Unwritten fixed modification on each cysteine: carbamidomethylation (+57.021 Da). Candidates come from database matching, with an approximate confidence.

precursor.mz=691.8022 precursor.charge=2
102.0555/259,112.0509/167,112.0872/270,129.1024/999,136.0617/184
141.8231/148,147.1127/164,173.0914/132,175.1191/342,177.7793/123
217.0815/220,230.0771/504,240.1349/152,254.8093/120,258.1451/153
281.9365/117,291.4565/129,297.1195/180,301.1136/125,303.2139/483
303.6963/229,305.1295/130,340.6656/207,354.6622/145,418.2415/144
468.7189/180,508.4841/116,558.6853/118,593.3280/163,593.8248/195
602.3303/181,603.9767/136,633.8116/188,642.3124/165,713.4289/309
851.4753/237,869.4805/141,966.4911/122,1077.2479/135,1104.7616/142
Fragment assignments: no ion series assigned
Putative IDs: no reliable match

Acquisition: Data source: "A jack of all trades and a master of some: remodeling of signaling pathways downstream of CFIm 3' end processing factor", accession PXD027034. The material is from Homo sapiens. Sample details: material: cultured cells (cell line). Mass spectrometer used: Q Exactive HF.